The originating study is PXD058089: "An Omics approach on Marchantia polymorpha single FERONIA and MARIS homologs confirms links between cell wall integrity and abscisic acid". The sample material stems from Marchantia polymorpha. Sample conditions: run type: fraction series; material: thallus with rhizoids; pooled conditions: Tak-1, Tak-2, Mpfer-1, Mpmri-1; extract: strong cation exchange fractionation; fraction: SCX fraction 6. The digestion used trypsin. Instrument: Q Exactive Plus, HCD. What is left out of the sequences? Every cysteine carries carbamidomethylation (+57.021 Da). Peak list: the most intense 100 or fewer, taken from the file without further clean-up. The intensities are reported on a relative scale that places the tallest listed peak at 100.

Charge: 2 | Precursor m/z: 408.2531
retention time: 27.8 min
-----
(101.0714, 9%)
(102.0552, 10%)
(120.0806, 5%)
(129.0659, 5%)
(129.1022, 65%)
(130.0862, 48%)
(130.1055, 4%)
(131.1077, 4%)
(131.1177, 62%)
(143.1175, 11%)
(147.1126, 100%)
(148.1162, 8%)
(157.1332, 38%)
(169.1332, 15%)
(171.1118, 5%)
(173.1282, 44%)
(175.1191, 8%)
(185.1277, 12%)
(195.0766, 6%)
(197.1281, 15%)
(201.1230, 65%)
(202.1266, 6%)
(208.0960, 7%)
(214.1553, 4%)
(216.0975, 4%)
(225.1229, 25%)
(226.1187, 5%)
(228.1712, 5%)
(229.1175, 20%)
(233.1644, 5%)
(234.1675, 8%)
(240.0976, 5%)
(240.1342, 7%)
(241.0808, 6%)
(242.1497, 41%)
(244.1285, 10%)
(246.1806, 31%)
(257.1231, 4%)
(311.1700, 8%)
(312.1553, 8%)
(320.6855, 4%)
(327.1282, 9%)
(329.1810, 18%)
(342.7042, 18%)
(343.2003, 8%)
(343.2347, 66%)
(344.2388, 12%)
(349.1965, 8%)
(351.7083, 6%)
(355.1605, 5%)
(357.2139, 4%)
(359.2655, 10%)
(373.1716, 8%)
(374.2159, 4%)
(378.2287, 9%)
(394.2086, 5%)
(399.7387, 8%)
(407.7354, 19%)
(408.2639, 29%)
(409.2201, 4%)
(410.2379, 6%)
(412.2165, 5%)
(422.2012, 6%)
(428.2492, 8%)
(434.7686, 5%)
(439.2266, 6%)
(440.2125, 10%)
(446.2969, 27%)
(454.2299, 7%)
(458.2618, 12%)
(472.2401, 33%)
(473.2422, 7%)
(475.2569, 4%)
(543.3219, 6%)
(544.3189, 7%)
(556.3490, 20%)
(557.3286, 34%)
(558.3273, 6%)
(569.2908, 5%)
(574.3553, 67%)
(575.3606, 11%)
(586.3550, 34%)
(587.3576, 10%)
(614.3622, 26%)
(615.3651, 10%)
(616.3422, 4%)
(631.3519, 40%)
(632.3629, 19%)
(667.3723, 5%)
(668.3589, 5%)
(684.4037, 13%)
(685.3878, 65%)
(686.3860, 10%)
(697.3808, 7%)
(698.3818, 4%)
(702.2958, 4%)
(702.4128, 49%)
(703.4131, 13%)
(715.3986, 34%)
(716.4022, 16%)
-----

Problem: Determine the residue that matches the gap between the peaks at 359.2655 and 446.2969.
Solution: The gap equals 87.0314 and corresponds to serine (S), which has a residue mass of 87.0320.

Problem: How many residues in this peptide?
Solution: Residues: 7.

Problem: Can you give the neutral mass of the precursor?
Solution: The neutral mass is 814.492 Da, from (m/z − 1.00728) × 2.

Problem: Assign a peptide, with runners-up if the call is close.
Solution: LQQSLVK (confidence 0.99)

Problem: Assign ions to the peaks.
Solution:
| m/z | ion |
|---|---|
| 147.1126 | y1 |
| 574.3553 | y5 |
| 129.1022 | y1-H2O |
| 685.3878 | y6-NH3 |
| 702.4128 | y6 |
| 130.0862 | y1-NH3 |
| 242.1497 | b2 |
| 557.3286 | y5-NH3 |
| 246.1806 | y2 |
| 446.2969 | y4 |
| 225.1229 | b2-NH3 |
| 556.3490 | y5-H2O |
| 329.1810 | int. QSL |
| 342.7042 | y6-H2O 2+ |
| 684.4037 | y6-H2O |
| 703.4131 | y6 isotope |
| 575.3606 | y5 isotope |
| 359.2655 | y3 |
| 440.2125 | b4-NH3 |
| 686.3860 | y6-NH3 isotope |
| 101.0714 | imm(Q) |
| 399.7387 | prec-NH3 2+ |
| 148.1162 | y1 isotope |
| 311.1700 | int. QSL-H2O |
| 343.2003 | y6-NH3 2+ |
| 428.2492 | int. QSLV |
| 558.3273 | y5-NH3 isotope |
| 439.2266 | b4-H2O |
| 351.7083 | y6 2+ |
| 228.1712 | y2-H2O |
| 130.1055 | y1-H2O isotope |
| 214.1553 | a2 |

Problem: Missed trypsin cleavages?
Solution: None present.